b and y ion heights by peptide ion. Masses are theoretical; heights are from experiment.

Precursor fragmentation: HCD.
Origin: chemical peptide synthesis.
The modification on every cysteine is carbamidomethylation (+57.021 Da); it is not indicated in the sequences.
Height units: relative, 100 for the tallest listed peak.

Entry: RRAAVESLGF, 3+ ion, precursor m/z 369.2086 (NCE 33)
166.086,100 y1
342.201,78 b6 2+
385.717,77 b7 2+
223.108,30 y2
470.770,17 b9 2+
442.259,13 b8 2+
683.395,9 b6
277.680,7 b5 2+
228.146,6 b4 2+
770.427,6 b7
554.352,3 b5
157.108,2 b2 2+
192.627,2 b3 2+
455.284,1 b4

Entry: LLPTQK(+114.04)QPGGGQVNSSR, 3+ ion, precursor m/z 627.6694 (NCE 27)
827.916,100 y15 2+
479.739,67 y10 2+
958.470,58 y10
227.175,19 b2
463.226,15 y4
562.294,14 y5
804.396,13 y8
861.417,13 y9
349.183,11 y3
747.374,7 y7
779.390,7 y14 2+
728.866,6 y13 2+
1086.529,6 y11
664.837,5 y12 2+
690.353,5 y6
923.531,4 b7
543.768,2 y11 2+
884.458,2 y16 2+
1328.667,2 y12
175.119,1 y1
262.151,1 y2
281.651,1 y5 2+
345.680,1 y6 2+
810.429,1 b15 2+

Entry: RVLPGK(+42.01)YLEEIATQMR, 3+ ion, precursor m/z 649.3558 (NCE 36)
606.303,100 y5
693.441,95 b6
856.504,82 b7
977.472,70 y8
719.387,65 y6
848.429,62 y7
535.266,56 y4
369.261,45 b3
1227.673,41 b10
175.119,36 y1
969.588,29 b8
1098.631,27 b9
1090.556,26 y9
347.224,23 b6 2+
434.218,15 y3
306.159,7 y2
523.335,7 b5

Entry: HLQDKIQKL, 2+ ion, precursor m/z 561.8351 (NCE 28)
496.288,100 b8 2+
251.150,64 b2
872.520,46 y7
260.197,34 y2
863.473,27 b7
985.604,26 y8
494.236,20 b4
493.306,15 y8 2+
735.415,14 b6
629.434,12 y5
744.461,9 y6
622.331,8 b5
388.255,7 y3
501.340,6 y4